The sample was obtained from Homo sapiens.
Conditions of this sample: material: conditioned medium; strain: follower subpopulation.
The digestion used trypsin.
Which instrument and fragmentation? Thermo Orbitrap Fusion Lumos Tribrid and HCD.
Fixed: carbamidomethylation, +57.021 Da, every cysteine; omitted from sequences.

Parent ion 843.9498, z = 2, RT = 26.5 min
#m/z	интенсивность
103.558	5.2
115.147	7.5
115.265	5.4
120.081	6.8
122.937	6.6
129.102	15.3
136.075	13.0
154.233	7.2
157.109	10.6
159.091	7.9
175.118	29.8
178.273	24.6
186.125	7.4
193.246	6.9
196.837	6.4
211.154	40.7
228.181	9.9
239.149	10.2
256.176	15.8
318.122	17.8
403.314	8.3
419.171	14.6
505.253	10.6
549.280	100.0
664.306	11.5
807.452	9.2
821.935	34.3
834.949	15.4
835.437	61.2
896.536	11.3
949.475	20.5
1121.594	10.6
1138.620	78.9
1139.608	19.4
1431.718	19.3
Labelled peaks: y1-H2O = 157.11, y1 = 175.12, a2 = 228.18, b2-NH3 = 239.15, b2 = 256.18, y2-NH3 = 318.12, y3-NH3 = 419.17, y4 = 549.28, y5 = 664.31, b8-H2O = 807.45, precursor-H2O(2+) = 834.95, precursor-NH3(2+) = 835.44, y8 = 949.48, b11-NH3 = 1121.59, b11 = 1138.62, y13 = 1431.72
Proposed sequence: RVPTANVSVVDLTCR (0.90)
Modifications: only the fixed ones
Elemental formula: C70H123N23O23S
Intensity explained: 64%
Protein's organism: Homo sapiens
Order taken from the database: R1-V2, P3-V7, S8-V10, L12-C14